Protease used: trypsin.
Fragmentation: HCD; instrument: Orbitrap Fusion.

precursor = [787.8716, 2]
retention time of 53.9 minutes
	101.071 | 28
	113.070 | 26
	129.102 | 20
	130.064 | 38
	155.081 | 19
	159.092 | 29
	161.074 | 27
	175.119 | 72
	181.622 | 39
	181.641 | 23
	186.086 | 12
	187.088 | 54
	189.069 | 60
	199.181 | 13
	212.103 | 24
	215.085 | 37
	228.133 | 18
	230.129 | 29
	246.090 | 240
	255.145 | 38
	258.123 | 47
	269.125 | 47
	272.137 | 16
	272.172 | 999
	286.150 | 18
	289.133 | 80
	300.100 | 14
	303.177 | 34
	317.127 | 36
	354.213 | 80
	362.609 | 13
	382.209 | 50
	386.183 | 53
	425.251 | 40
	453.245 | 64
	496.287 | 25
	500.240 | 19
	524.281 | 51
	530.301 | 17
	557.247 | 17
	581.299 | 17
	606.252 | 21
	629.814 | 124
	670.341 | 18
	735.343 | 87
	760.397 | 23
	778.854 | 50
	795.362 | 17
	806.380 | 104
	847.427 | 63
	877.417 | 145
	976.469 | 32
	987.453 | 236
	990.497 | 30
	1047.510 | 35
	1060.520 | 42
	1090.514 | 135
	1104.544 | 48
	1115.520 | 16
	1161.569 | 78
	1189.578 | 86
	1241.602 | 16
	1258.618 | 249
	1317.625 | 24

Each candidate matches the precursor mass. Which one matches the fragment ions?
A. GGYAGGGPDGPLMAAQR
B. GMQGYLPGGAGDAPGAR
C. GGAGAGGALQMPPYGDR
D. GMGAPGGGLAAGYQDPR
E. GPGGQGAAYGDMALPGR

D; GMGAPGGGLAAGYQDPR.

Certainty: very strong, 99%
Peak identities: 101.071 -> Q immonium; 155.081 -> PG internal; 161.074 -> a2; 175.119 -> y1; 189.069 -> b2; 212.103 -> PGG internal; 228.133 -> GGL internal; 246.090 -> b3; 255.145 -> y2-17; 269.125 -> PGGG internal; 272.172 -> y2; 289.133 -> a4; 317.127 -> b4; 382.209 -> PGGGL internal; 453.245 -> PGGGLA internal; 629.814 -> y13^2; 735.343 -> y6; 806.380 -> y7; 877.417 -> y8; 990.497 -> y9; 1047.510 -> y10; 1104.544 -> y11; 1161.569 -> y12; 1241.602 -> y13-17; 1258.618 -> y13